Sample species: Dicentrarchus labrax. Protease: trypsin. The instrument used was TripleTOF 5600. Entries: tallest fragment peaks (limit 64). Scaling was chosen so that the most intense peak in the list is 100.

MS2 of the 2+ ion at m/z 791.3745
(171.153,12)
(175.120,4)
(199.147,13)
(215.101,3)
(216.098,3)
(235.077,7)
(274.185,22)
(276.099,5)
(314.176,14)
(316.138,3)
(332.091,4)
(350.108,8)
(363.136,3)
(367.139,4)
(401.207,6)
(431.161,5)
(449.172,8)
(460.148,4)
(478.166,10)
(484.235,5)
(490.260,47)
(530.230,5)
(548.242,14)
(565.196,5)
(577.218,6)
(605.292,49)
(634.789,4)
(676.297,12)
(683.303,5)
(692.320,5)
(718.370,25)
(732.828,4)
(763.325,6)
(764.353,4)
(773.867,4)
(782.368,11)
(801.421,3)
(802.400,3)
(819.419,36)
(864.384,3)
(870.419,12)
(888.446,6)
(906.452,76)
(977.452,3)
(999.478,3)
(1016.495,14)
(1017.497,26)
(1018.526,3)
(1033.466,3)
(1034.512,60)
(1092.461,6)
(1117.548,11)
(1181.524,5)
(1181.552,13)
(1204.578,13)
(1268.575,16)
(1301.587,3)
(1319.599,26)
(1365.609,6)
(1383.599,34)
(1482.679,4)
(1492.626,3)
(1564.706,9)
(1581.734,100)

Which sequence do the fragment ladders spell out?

The neutral mass calculated from the precursor m/z 791.3745 and charge 2+ is 1580.734 Da.

The y series goes from the C-terminus, and its starting value is water plus a proton (19.018):
y1 175.120: +156.102 = R
y2 274.185: +99.065 = V
y4 490.260: +216.075 = a gap that could be D + T, or E + S
y5 605.292: +115.032 = D
y6 718.370: +113.078 = L/I
y7 819.419: +101.049 = T
y8 906.452: +87.033 = S
y9 1034.512: +128.060 = Q
y10 1181.552: +147.040 = M(+15.99)
y11 1268.575: +87.023 = S
y12 1383.599: +115.024 = D
y13 1482.679: +99.080 = V
Beyond the last y ion, up to the whole peptide (MH+): 99.06 = V

Series: b; read from: N-terminus; start: a proton (1.007):
b2 199.147: +198.140 = tentatively V + V
b3 314.176: +115.029 = D
b4 401.207: +87.031 = S
b5 548.242: +147.035 = M(+15.99)
b6 676.297: +128.055 = Q
b7 763.325: +87.028 = S
b8 864.384: +101.059 = T
b9 977.452: +113.068 = L/I

From these steps alone: VVDSM[+15.9949]QSTLD[gap 216.075]VR. L is written for L/I.

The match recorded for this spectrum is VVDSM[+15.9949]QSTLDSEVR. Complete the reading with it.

Gap 216.075 -> SE (216.075)
Whole peptide: calculated 1580.735 Da, measured 1580.734.

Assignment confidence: near certain
Assignments:
- 1581.734: parent+
- 906.452: y8+
- 1034.512: y9+
- 605.292: y5+
- 490.260: y4+
- 819.419: y7+
- 1383.599: y12+
- 1017.497: y9-NH3+
- 1319.599: y12-CH4SO+
- 718.370: y6+
- 274.185: y2+
- 1268.575: y11+
- 548.242: b5+
- 314.176: b3+
- 1016.495: y9-H2O+
- 199.147: b2+
- 1181.552: y10+
- 1204.578: y11-CH4SO+
- 676.297: b6+
- 782.368: parent-H2O++
- 1117.548: y10-CH4SO+
- 449.172: internal VDSM[+15.9949]
- 1365.609: y12-H2O+
- 888.446: y8-H2O+
- 401.207: b4+
- 763.325: b7+
- 276.099: internal M[+15.9949]Q
- 530.230: b5-H2O+
- 683.303: y12-H2O++
- 175.120: y1+
- 634.789: y11++
- 732.828: y13-H2O++
- 1482.679: y13+
- 363.136: internal SM[+15.9949]Q
- 801.421: y7-H2O+
- 802.400: y7-NH3+
- 864.384: b8+
- 977.452: b9+
- 215.101: internal VD
- 216.098: internal QS